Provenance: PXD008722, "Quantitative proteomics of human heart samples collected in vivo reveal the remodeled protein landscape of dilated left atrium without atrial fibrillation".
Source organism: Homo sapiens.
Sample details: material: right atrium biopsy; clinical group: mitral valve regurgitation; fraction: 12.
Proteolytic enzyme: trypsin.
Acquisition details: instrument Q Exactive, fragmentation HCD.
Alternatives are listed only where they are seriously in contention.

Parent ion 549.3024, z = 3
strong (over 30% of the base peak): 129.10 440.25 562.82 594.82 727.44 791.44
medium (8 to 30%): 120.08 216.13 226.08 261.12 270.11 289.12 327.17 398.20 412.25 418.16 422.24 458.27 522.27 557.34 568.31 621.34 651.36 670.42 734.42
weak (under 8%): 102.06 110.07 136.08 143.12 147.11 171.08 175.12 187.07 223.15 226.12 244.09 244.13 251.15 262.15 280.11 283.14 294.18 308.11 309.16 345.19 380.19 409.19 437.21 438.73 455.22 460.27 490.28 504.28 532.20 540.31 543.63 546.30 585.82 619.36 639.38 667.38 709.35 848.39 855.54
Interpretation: ESKLPGDKGLVLM(ox)SR
Confidence: 0.99
Other candidates: none
Mods: oxidation on M13; Formula: C70H124N20O23S; Calculated mass: 1644.8869 Da; Bonds covered: 11 of 14; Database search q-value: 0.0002; Protein's organism: Homo sapiens; Precursor neutral mass: 1644.885 Da; Order not shown by the fragments: E1-K3, G6-D7
Marked peaks: 175.12 y1; 262.15 y2; 409.19 y3; 522.27 y4; 621.34 y5; 734.42 y6; 791.44 y7; 460.27 y8^2+; 546.30 y10^2+; 594.82 y11^2+; 651.36 y12^2+; 562.82 b11^2+; 619.36 b12^2+; 458.27 y4-CH4SO; 557.34 y5-CH4SO; 670.42 y6-CH4SO; 727.44 y7-CH4SO; 855.54 y8-CH4SO; 585.82 y11-H2O^2+; 327.17 b3-H2O; 440.25 b4-H2O; 709.35 b7-H2O; 504.28 b10-H2O^2+; 102.06 a1; 543.63 parent-NH3^3+; 216.13 internal-SK; 244.13 internal-DK; 270.11 internal-PGD; 398.20 internal-PGDK; 455.22 internal-PGDKG; 568.31 internal-PGDKGL